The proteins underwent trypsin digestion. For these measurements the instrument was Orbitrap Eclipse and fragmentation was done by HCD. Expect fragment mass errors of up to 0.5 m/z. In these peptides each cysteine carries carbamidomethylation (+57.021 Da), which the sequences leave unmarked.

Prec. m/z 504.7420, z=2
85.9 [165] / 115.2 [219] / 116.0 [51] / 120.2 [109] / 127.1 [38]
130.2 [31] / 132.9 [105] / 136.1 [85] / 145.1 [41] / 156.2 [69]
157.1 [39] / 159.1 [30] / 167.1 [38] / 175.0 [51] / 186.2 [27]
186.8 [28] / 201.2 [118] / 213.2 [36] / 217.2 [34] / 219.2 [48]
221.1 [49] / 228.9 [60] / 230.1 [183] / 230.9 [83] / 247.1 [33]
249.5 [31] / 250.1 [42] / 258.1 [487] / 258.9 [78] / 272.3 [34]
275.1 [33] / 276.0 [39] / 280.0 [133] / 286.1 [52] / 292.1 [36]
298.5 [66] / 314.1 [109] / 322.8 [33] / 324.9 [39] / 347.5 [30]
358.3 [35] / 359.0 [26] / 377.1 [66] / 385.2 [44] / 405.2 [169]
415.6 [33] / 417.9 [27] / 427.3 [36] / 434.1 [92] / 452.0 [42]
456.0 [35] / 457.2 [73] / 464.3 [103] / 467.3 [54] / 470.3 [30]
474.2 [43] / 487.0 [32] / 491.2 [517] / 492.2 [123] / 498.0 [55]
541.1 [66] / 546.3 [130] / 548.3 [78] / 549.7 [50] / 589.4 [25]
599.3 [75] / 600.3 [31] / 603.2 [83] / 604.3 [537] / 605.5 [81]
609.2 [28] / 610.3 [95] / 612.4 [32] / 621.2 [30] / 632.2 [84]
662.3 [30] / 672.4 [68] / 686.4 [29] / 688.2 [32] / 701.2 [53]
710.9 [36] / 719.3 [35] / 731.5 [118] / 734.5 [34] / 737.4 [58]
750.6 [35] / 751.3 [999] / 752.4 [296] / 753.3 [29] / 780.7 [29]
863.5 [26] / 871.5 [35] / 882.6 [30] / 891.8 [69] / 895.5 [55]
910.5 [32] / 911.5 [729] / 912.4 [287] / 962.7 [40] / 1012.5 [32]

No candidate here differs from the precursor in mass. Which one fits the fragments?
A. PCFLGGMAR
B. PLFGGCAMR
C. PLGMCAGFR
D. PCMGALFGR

PCFLGGMAR, choice A. Number of matched b and y ions: 12 for A, 7 for B, 4 for C and 7 for D.

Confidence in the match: 0.99
Peak labels:
  85.9 L/I immonium
  120.2 F immonium
  175.0 y1
  230.1 a2
  258.1 b2
  405.2 b3
  434.1 y4
  474.2 y5-NH3
  491.2 y5
  492.2 y5+i
  604.3 y6
  632.2 b6
  751.3 y7
  752.4 y7+i
  911.5 y8
  912.4 y8+i